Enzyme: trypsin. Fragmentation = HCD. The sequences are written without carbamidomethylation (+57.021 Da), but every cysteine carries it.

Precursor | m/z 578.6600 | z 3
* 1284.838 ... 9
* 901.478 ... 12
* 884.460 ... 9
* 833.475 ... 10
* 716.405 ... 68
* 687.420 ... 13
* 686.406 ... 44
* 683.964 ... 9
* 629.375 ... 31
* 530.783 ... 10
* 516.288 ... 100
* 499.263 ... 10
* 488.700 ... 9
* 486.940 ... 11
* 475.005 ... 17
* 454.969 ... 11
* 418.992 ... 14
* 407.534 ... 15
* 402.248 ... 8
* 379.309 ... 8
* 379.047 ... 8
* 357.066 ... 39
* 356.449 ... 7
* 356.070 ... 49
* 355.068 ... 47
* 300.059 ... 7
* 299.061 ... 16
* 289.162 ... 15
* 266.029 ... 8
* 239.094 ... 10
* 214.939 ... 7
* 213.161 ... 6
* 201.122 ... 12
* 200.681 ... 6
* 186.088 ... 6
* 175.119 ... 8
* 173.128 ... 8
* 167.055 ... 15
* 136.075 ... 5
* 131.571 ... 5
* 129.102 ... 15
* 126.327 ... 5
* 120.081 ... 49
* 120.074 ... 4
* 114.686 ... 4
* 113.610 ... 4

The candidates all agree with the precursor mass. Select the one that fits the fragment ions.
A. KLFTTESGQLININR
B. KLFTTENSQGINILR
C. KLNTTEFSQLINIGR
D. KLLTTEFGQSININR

Option D.

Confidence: good, 90%
Interpreted peaks:
516.288,y4
716.405,y6
120.081,imm. F
686.406,b6
629.375,y5
289.162,y2
201.122,internal-SI
901.478,y8
833.475,b7
499.263,y4-NH3
884.460,y8-NH3
402.248,y3
173.128,internal-SI-CO
175.119,y1
186.088,internal-GQ